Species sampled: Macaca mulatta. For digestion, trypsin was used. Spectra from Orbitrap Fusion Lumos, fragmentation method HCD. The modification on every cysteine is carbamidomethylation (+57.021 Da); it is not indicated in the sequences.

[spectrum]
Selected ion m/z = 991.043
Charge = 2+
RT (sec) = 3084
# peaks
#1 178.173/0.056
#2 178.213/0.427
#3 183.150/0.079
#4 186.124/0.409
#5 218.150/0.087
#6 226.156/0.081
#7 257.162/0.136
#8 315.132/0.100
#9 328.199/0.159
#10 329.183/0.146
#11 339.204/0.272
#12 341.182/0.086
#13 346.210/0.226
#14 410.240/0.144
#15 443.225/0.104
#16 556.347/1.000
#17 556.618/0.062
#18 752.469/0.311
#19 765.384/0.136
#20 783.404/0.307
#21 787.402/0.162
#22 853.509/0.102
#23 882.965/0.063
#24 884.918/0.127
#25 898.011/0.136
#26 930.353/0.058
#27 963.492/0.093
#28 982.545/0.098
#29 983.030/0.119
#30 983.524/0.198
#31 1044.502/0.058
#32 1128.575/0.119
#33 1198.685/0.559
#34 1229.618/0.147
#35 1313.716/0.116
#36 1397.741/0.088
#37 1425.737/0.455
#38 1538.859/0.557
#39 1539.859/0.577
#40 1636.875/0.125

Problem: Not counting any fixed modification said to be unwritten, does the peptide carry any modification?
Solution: Yes - deamidation on N2.

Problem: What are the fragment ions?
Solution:
mz,ion
218.150,y2 +AK
346.210,y3 +Q
556.347,y5 +PI
752.469,y7 +PV
853.509,y8 +T
1198.685,y11 +PTF
1313.716,y12 +D
1538.859,y14 +PK
898.011,y17++ +AGK
315.132,b4
443.225,b5 +K
783.404,b8 +PKD
1128.575,b11 +PTF
1229.618,b12 +T
1425.737,b14 +PV
328.199,y3-H2O
329.183,y3-NH3
765.384,b8-H2O
963.492,b10-H2O
1397.741,a14
186.124,int GK
226.156,int KP
257.162,int AGK
339.204,int PIQ
341.182,int PKD
410.240,int PIQA
1539.859,y14 isotope

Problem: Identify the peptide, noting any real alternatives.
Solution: {"AN[Deamidated]AGKPKDPTFTPVPIQAK": "98%"}

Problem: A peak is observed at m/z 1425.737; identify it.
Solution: The identity of the m/z 1425.737 peak is b14: the first 14 residues (ANAGKPKDPTFTPV), charge 1+.